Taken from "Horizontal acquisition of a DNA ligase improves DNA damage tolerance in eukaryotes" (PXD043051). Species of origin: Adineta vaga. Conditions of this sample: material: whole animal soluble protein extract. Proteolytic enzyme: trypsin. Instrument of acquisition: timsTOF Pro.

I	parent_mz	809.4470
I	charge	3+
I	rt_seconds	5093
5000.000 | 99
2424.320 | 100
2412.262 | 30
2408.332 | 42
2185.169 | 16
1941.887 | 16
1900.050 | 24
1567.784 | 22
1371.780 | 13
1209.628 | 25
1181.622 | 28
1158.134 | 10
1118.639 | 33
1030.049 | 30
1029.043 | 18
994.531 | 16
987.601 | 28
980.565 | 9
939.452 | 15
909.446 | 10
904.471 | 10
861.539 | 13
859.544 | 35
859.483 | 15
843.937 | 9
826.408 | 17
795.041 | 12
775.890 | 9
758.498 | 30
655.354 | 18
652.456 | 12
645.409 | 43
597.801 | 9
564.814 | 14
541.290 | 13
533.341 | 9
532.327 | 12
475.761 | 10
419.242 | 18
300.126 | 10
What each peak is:
m/z 419.242: y3
m/z 532.327: y4
m/z 645.409: y5
m/z 758.498: y6
m/z 859.544: y7
m/z 987.601: y8
m/z 1118.639: y9
m/z 1029.043: y20++
m/z 2185.169: y21
m/z 994.531: b10
m/z 541.290: b11++
m/z 1209.628: b13
m/z 1567.784: b16
m/z 775.890: b16-NH3++
m/z 826.408: b17-NH3++
m/z 1181.622: a13
What it could be:
- IQKPPQGSGTSGAVMQTLLILMR (prob. 99%)
Formula: C105H184N30O31S2
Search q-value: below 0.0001
Measured neutral mass: 2425.319 Da